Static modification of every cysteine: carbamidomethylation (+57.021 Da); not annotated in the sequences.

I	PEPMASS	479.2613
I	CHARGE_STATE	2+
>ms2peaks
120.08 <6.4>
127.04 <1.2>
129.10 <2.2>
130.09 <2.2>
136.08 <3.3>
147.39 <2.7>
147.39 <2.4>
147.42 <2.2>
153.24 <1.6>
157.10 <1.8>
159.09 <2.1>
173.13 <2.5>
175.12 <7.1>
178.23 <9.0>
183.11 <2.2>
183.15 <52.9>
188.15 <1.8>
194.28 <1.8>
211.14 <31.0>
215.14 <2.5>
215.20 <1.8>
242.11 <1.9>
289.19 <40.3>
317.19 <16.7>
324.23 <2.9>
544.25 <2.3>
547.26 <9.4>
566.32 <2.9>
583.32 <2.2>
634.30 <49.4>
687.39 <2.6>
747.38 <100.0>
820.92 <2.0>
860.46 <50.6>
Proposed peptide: PLLSGWER (confidence 99%)
Formula: C44H68N12O12; Monoisotopic mass: 956.5080 Da; Precursor neutral mass: 956.508 Da; Order taken from the database: G5-E7
Peak assignments:
159.09  imm W
175.12  y1
183.15  a2
211.14  b2
324.23  b3
547.26  y4
634.30  y5
747.38  y6
860.46  y7

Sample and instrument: The study covers Spodoptera frugiperda and Trichoplusia ni. Conditions of this sample: strain: High Five; material: cells; extract: tryptic peptides, high pH reversed-phase prefractionated; method: MaxQuant Andromeda peak list, HCD FTMS. Proteolysis: trypsin. The software merged each recognised isotope cluster into one peak at charge 1.